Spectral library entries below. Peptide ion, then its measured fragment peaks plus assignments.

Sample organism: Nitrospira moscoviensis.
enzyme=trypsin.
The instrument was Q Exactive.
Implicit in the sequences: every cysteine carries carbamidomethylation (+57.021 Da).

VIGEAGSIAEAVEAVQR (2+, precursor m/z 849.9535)
117.592   7
120.080   100
129.101   9
130.085   6
155.081   7
169.132   32
175.117   14 y1
185.128   8 int IA
185.164   74 a2
187.071   17 int GE
197.128   15
201.086   9 int EA
209.064   6
213.159   33 b2
218.149   9
221.126   13
226.118   7
258.107   36 int GEA
270.179   20 b3
286.150   8 y2-NH3
300.154   18 int IGE
303.176   15 y2
306.107   33
315.130   11 int GEAG
317.216   6
318.144   8
329.180   10 int AGSI
357.164   10
361.150   9
364.152   6
371.188   9 int IGEA
389.143   10
399.223   10 b4
402.243   12 y3
407.155   9
458.205   7
469.243   8
470.378   7
473.282   25 y4
475.288   13
486.198   7
578.779   6
588.371   10
597.302   8
602.325   19 y5
610.318   7
638.331   16
638.825   27
701.392   25 y6
772.426   38 y7
814.647   6
818.457   7
836.281   8
901.463   37 y8
902.480   11
919.503   17
972.503   94 y9
1079.537   24
1085.587   27 y10
1172.620   18 y11
1229.641   54 y12
1275.654   39
1300.684   42 y13
1486.732   32 y15
Probability: 99%

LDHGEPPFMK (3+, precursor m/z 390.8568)
84.045   7 imm E-H2O
84.081   24 imm K-NH3
85.011   7
86.097   84 imm L/I
92.016   9
102.055   10 imm E
104.053   9 imm M
110.071   18 imm H
120.081   21 imm F
129.102   31 y1-H2O
130.086   17 y1-NH3
136.075   38
141.065   5
147.112   29 y1
149.023   48
157.133   5
167.033   8
175.118   19
176.019   5
178.014   10
183.148   60
187.143   8
195.087   5
197.128   21
203.117   6
211.143   18
215.138   55
217.133   11
225.122   5
226.116   7
233.091   6
243.133   5
245.127   19
250.117   4
251.120   5
253.092   14
262.626   5
270.168   14
278.152   21 y2
302.147   6
310.164   5 y5^2
312.166   11
322.174   6
325.149   5 b6^2
329.191   100
334.672   18
338.109   4
347.169   4
355.068   31
366.175   5 b3
376.168   5 int PFM
411.161   4
423.196   4 b4
425.219   10 y3
439.152   7 int DHGE
442.274   6
501.302   9
506.230   7
522.275   16 y4
539.327   56
552.237   11 b5
571.285   6
619.322   7 y5
668.334   7
Probability: 99%

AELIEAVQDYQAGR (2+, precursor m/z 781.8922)
117.590   10
129.101   23
136.075   48 imm Y
143.117   38
158.091   13 y1-NH3
160.433   10
173.091   20 a2
175.118   20 y1
183.148   12
199.179   23 int LI-CO
201.086   100 b2
211.143   14
211.301   10
227.175   13 int LI
243.077   10
243.132   18 int EL
286.177   10 a3
314.170   79 b3
340.095   26
431.233   11 y4
452.361   13
470.343   13
487.285   30
594.299   42 y5
709.318   19 y6
836.169   16
837.369   47 y7
936.450   22 y8
996.583   16
1007.489   50 y9
1067.080   12
1136.530   63 y10
Probability: 99%